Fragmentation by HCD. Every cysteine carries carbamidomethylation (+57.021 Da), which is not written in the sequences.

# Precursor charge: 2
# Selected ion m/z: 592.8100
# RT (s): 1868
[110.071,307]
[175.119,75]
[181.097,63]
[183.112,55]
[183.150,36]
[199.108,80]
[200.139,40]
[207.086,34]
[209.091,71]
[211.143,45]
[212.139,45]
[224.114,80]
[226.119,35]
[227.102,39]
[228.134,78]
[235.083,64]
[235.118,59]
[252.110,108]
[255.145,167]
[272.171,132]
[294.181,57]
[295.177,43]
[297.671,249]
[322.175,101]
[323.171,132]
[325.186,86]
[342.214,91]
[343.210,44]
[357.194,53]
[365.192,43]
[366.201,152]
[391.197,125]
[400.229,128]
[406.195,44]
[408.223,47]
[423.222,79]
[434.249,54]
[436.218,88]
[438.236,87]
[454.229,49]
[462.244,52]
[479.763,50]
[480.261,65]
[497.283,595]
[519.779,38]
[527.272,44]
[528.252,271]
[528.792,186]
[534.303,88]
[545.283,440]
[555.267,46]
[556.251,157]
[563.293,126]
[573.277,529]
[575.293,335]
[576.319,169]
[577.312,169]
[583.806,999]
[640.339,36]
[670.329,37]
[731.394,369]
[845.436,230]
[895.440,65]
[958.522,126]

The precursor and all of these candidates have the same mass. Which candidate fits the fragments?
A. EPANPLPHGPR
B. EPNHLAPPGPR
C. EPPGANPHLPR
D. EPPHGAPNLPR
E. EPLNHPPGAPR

The peptide is EPLNHPPGAPR (E).

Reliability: confident, 99%
Identified fragments: 583.806 parent-H2O 2+ | 497.283 y5 | 573.277 b5-H2O | 731.394 y7 | 110.071 imm. H | 297.671 y6 2+ | 845.436 y8 | 577.312 y6-NH3 | 255.145 y2-NH3 | 366.201 y7 2+ | 323.171 int. PPGA | 272.171 y2 | 400.229 y4 | 958.522 y9 | 252.110 int. NH | 322.175 b3-H2O | 436.218 b4-H2O | 325.186 int. PLN | 224.114 int. NH-CO | 199.108 a2 | 423.222 y8 2+ | 228.134 int. LN | 175.119 y1 | 209.091 b2-H2O | 895.440 b9-H2O | 235.118 int. HP | 462.244 int. PLNH | 479.763 y9 2+ | 454.229 b4 | 211.143 int. PL | 343.210 y3 | 365.192 int. LNH | 200.139 int. LN-CO | 227.102 b2 | 519.779 y10-NH3 2+ | 670.329 b6-H2O | 183.150 int. PL-CO | 226.119 int. PGA